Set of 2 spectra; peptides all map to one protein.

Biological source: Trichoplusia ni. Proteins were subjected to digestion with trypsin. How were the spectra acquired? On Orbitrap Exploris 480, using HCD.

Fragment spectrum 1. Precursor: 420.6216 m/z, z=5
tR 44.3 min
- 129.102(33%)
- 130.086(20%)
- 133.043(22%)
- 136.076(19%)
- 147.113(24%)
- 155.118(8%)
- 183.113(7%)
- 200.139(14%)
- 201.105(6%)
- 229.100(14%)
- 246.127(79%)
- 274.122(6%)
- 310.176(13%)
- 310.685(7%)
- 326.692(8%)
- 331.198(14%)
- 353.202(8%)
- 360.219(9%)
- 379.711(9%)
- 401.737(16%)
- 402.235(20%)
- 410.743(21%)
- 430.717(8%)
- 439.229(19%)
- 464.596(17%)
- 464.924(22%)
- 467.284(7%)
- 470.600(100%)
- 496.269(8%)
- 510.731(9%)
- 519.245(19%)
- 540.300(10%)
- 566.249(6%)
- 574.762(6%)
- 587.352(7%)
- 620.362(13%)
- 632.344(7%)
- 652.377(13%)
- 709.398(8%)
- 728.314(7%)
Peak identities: [(147.113, "y_1 +K"), (310.176, "y_2 +Y"), (439.229, "y_7++"), (519.245, "y_8++ +C[+57.0215]"), (620.362, "b_5"), (310.685, "b_5++"), (360.219, "b_6++ +V"), (410.743, "b_7++ +T"), (467.284, "b_8++ +L"), (129.102, "y_1-H2O"), (130.086, "y_1-NH3"), (430.717, "y_7-NH3++"), (510.731, "y_8-NH3++"), (574.762, "y_9-H2O++"), (401.737, "b_7-H2O++"), (200.139, "a_2"), (133.043, "immonium C(cam)"), (136.076, "immonium Y")]
Leading candidate: NLVRHVTLEC[+57.0215]GREPQYK [99%]

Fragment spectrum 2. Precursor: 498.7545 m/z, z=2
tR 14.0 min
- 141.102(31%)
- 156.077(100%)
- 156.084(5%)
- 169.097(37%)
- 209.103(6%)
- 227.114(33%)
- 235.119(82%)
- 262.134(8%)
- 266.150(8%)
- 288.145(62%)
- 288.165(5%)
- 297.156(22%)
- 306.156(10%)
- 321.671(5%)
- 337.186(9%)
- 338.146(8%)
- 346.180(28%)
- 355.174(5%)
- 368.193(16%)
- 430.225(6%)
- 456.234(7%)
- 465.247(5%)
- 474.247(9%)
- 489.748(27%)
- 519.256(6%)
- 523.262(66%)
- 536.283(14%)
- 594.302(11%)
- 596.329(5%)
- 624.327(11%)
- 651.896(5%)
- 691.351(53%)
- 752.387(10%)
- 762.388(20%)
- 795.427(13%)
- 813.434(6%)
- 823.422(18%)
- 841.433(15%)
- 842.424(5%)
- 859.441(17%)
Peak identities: [(156.077, "y_1 +H"), (227.114, "y_2 +A"), (355.174, "y_3 +Q"), (523.262, "y_5 +PA"), (262.134, "y_5++"), (594.302, "y_6 +A"), (691.351, "y_7 +P"), (346.180, "y_7++"), (762.388, "y_8 +A"), (859.441, "y_9 +P"), (430.225, "y_9++"), (235.119, "b_2 +HP"), (306.156, "b_3 +A"), (474.247, "b_5 +PA"), (321.671, "b_7++ +PA"), (841.433, "b_9 +QA"), (209.103, "y_2-H2O"), (338.146, "y_3-NH3"), (842.424, "y_9-NH3"), (288.145, "b_3-H2O"), (456.234, "b_5-H2O"), (624.327, "b_7-H2O"), (752.387, "b_8-H2O"), (823.422, "b_9-H2O"), (813.434, "a_9"), (489.748, "prec-H2O++"), (141.102, "PA-CO internal"), (169.097, "PA internal"), (266.150, "PAP internal"), (297.156, "PAQ internal"), (337.186, "PAPA internal"), (368.193, "APAQ internal"), (465.247, "PAPAQ internal"), (536.283, "PAPAQA internal")]
Leading candidate: HPAPAPAQAH [99%]

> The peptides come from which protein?
Longitudinals lacking protein, isoforms F/I/K/T-like isoform X4 (LOC113498135, A0A7E5VZX1).

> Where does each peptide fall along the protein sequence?
NLVRHVTLECGREPQYK (351-367), HPAPAPAQAH (389-398).

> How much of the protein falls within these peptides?
Coverage = 27/398 residues = 7%.